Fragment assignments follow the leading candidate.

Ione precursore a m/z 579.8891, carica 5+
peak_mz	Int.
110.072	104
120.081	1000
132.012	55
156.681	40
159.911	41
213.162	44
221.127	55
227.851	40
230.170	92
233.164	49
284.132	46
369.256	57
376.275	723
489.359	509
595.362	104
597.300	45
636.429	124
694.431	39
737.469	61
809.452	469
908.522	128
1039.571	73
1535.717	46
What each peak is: y1 376.275, y2 489.359, y3 636.429, y4 737.469, b2 213.162, b3 369.256, b5 595.362, b6 694.431, b7 809.452, b8 908.522, H immonium 110.072, F immonium 120.081, intact tag 230.170
Suggested sequence: LVRPEVDVM[Oxidation]C[Carbamidomethyl]TAFHDNEETFLK[TMT6plex] (fair, 65%); LVRPEVDVMC[Carbamidomethyl]TAFH[Oxidation]DNEETFLK[TMT6plex] (speculative, 25%)
The peaks do not settle the modification site.
Protein: Albumin (ALB, P02768)

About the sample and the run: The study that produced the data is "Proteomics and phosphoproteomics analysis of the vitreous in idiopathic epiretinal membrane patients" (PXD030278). Sample species: Homo sapiens. Conditions of this sample: material: vitreous humor. enzyme=trypsin. Tandem mass spectra were obtained on Orbitrap Exploris 480 by means of HCD fragmentation.